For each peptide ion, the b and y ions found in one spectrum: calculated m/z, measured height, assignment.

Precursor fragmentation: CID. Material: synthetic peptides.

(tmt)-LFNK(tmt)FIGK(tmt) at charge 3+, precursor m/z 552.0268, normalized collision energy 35
188.642(20) (y1^2)
343.254(240) (b1)
376.276(380) (y1)
433.297(519) (y2)
481.315(360) (b4^2)
490.323(200) (b2)
525.857(210) (y5^2)
554.850(160) (b5^2)
582.879(320) (y6^2)
604.366(120) (b3)
611.392(410) (b6^2)
639.902(120) (b7^2)
656.413(999) (y7^2)
693.450(240) (y4)
961.624(10) (b4)
1108.692(10) (b5)
1221.776(10) (b6)

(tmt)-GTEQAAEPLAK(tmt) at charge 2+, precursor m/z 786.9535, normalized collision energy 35
287.192(20) (b1)
376.276(180) (y1)
388.239(50) (b2)
447.313(160) (y2)
517.282(180) (b3)
560.397(40) (y3)
643.861(10) (y10^2)
645.341(250) (b4)
657.450(999) (y4)
716.378(380) (b5)
857.529(190) (y6)
916.457(789) (b7)
928.567(160) (y7)
1013.510(30) (b8)
1056.625(110) (y8)
1126.594(120) (b9)
1185.668(40) (y9)
1197.631(120) (b10)
1286.715(20) (y10)

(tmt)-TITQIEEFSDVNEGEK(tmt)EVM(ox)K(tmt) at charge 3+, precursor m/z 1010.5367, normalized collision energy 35
376.276(333) (y1)
523.311(166) (y2)
545.350(166) (b3)
647.876(333) (y7^2)
673.408(333) (b4)
786.492(833) (b5)
818.953(999) (y10^2)
915.535(333) (b6)
993.516(166) (y13^2)
1044.578(333) (b7)
1058.038(166) (y14^2)
1122.559(333) (y15^2)
1179.101(333) (y16^2)
1191.646(166) (b8)
1204.615(500) (b17^2)
1254.150(333) (b18^2)
1293.654(333) (y18^2)
1327.667(166) (b19^2)
1350.196(166) (y19^2)
1393.705(666) (b10)
1735.859(166) (b13)

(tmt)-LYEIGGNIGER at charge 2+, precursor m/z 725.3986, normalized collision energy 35
343.254(330) (b1)
361.183(30) (y3)
474.267(60) (y4)
506.318(260) (b2)
588.310(30) (y5)
635.360(859) (b3)
645.331(100) (y6)
702.353(539) (y7)
748.444(290) (b4)
805.466(150) (b5)
815.437(719) (y8)
862.487(100) (b6)
944.480(370) (y9)
976.530(420) (b7)
1089.614(260) (b8)
1107.543(999) (y10)
1146.636(100) (b9)
1275.678(320) (b10)

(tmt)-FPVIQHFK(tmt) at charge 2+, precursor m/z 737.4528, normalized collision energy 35
376.276(250) (y1)
377.239(450) (b1)
451.276(40) (y5^2)
474.291(50) (b2)
476.284(10) (b6^2)
523.344(360) (y2)
549.337(370) (y7^2)
573.360(150) (b3)
660.403(430) (y3)
686.444(220) (b4)
788.462(150) (y4)
814.502(200) (b5)
901.546(150) (y5)
951.561(160) (b6)
1000.614(40) (y6)
1097.667(999) (y7)
1098.630(529) (b7)

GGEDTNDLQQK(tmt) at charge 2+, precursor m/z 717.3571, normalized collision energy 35
359.120(60) (b4)
376.276(789) (y1)
430.756(20) (y5^2)
460.167(150) (b5)
487.777(100) (y6^2)
504.334(999) (y2)
538.301(110) (y7^2)
574.210(80) (b6)
595.814(110) (y8^2)
632.393(869) (y3)
660.336(70) (y9^2)
688.846(50) (y10^2)
689.237(240) (b7)
745.477(380) (y4)
802.321(250) (b8)
860.504(280) (y5)
930.380(290) (b9)
974.547(290) (y6)
1058.438(280) (b10)
1075.594(70) (y7)
1190.621(20) (y8)

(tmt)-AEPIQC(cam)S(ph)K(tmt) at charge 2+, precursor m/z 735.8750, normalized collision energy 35
301.207(160) (b1)
376.276(599) (y1)
416.185(30) (y4^2)
430.250(999) (b2)
472.727(40) (y5^2)
521.254(30) (y6^2)
527.303(30) (b3)
543.274(60) (y2)
585.775(70) (y7^2)
640.387(440) (b4)
703.305(529) (y3)
768.445(210) (b5)
831.363(20) (y4)
928.476(70) (b6)
944.447(280) (y5)
1041.500(679) (y6)
1095.474(10) (b7)
1170.543(30) (y7)

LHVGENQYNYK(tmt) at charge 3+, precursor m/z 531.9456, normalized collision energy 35
251.150(80) (b2)
270.173(110) (y2^2)
325.666(30) (b6^2)
327.195(200) (y3^2)
350.219(60) (b3)
376.276(999) (y1)
389.696(380) (b7^2)
407.240(20) (b4)
408.726(290) (y4^2)
471.227(959) (b8^2)
472.756(270) (y5^2)
536.283(50) (b5)
539.339(959) (y2)
594.298(20) (y7^2)
609.781(879) (b10^2)
622.809(50) (y8^2)
650.326(90) (b6)
653.382(959) (y3)
672.343(100) (y9^2)
778.384(539) (b7)
816.445(160) (y4)
941.448(140) (b8)
1055.490(40) (b9)

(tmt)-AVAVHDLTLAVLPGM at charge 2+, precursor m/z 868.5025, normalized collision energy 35
304.133(60) (y3)
417.217(50) (y4)
468.279(40) (b7^2)
518.803(70) (b8^2)
570.381(10) (b4)
575.345(110) (b9^2)
610.864(919) (b10^2)
660.398(999) (b11^2)
707.440(20) (b5)
716.940(450) (b12^2)
718.403(20) (y14^2)
765.466(20) (b13^2)
793.977(20) (b14^2)
822.467(10) (b6)
935.551(20) (b7)
1036.599(10) (b8)
1149.683(30) (b9)
1220.720(40) (b10)
1319.788(100) (b11)
1432.873(130) (b12)